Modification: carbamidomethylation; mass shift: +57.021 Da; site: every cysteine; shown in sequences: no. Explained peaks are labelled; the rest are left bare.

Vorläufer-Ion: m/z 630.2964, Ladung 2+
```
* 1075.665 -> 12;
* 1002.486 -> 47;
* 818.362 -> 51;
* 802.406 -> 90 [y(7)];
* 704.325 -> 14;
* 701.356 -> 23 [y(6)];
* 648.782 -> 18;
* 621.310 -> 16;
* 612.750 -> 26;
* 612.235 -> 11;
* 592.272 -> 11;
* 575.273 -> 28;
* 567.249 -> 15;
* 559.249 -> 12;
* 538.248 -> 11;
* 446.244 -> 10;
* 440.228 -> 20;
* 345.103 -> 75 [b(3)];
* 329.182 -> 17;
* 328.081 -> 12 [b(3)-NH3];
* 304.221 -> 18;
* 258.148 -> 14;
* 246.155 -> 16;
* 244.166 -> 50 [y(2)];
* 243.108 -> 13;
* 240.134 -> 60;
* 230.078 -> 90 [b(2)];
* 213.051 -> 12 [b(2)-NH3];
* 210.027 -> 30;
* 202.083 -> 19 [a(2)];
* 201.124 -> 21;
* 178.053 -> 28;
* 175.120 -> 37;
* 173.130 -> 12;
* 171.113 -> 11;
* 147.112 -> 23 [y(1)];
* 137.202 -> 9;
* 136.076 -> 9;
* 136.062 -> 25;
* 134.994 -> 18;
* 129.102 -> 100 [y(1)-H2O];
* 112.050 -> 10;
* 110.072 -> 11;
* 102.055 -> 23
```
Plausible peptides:
1. NDDITTNNQPK 99%
Molecular formula: C50H82N16O22 | Precursor error: -0.6 ppm | Cleavages seen: 6 of 10 | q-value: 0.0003 | Source protein: Protein SVP26 (SVP26, P38869) | Taxon: Saccharomyces cerevisiae | Observed mass: 1258.578 Da | Residues the ladder does not order: N1-D2, T6-Q9

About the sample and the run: Organisms in this study: Chlamydomonas reinhardtii and Saccharomyces cerevisiae. Sample conditions: material: cell lysate; medium: full medium with 2% glucose; extract: GFP-Trap co-immunoprecipitation, on-bead tryptic digest. Protease for the digest: trypsin. Run on Q Exactive HF. The software merged each recognised isotope cluster into one peak at charge 1.